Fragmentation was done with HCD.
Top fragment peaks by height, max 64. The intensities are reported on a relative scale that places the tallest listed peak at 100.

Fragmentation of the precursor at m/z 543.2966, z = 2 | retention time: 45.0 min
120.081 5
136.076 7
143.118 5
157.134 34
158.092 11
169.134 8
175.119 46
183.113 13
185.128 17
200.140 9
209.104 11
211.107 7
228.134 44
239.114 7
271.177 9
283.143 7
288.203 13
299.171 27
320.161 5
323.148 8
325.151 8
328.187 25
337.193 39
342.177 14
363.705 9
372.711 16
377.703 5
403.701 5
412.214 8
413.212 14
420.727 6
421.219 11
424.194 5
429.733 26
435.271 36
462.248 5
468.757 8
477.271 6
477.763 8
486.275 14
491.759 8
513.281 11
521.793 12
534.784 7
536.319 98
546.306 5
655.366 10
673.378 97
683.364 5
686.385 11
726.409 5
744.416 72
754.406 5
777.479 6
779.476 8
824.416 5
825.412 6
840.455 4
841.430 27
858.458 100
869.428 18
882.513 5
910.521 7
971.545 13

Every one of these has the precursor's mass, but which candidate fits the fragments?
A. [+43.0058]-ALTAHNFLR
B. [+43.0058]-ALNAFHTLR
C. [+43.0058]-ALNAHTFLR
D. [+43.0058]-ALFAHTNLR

C fits best. Series b and y, matched ions: 9 for A, 13 for B, 15 for C and 7 for D.

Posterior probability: 0.99
Annotation:
m/z 858.458: y(7)
m/z 536.319: y(4)
m/z 673.378: y(5)
m/z 744.416: y(6)
m/z 175.119: y(1)
m/z 228.134: b(2)
m/z 337.193: y(5)++
m/z 435.271: y(3)
m/z 299.171: int. LNA
m/z 841.430: y(7)-NH3
m/z 429.733: y(7)++
m/z 328.187: y(5)-H2O++
m/z 372.711: y(6)++
m/z 486.275: y(8)++
m/z 342.177: b(3)
m/z 413.212: b(4)
m/z 971.545: y(8)
m/z 288.203: y(2)
m/z 209.104: int. AH
m/z 158.092: y(1)-NH3
m/z 421.219: y(7)-NH3++
m/z 655.366: y(5)-H2O
m/z 271.177: y(2)-NH3
m/z 363.705: y(6)-H2O++
m/z 200.140: a(2)
m/z 477.763: y(8)-NH3++
m/z 325.151: b(3)-NH3
m/z 323.148: int. NAH
m/z 239.114: int. HT
m/z 534.784: precursor-NH3++
m/z 420.727: y(7)-H2O++
m/z 477.271: y(8)-H2O++
m/z 726.409: y(6)-H2O
m/z 120.081: immonium F
m/z 424.194: int. NAHT
m/z 840.455: y(7)-H2O